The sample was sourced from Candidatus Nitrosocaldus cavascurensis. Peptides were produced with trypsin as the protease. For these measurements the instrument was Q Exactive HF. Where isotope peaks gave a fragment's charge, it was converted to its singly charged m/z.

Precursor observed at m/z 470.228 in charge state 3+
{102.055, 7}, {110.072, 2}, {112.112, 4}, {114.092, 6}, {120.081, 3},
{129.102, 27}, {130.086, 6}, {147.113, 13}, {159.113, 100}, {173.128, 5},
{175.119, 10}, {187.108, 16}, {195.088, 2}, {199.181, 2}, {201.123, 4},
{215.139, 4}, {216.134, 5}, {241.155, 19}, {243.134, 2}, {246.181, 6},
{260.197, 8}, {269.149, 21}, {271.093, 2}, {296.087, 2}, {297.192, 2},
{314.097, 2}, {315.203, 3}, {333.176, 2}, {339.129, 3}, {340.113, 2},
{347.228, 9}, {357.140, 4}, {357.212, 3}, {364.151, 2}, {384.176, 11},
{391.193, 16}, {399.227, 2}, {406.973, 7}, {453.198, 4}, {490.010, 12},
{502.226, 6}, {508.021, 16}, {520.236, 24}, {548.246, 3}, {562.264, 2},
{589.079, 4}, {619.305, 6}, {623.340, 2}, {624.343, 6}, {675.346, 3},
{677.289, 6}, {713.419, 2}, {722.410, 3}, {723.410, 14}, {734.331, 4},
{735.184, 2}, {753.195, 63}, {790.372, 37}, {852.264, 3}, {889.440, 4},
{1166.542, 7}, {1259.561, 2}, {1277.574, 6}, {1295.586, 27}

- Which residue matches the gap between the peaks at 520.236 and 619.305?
  Taking the difference yields 99.069, in agreement with valine (V), residue mass 99.068.

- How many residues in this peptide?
  11 amino acid residues.

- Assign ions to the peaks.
  790.37 (b6), 1295.59 (y10), 520.24 (y4), 391.19 (y3), 175.12 (y1), 1166.54 (y9), 102.06 (imm E), 1277.57 (y10-H2O), 502.23 (y4-H2O), 619.31 (y5), 215.14 (a2), 734.33 (y6), 889.44 (b7), 120.08 (imm F), 548.25 (int. RFED), 675.35 (b5), 243.13 (b2), 562.26 (int. ERFE)

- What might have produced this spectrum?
  #1 IERFEDVESER, 99%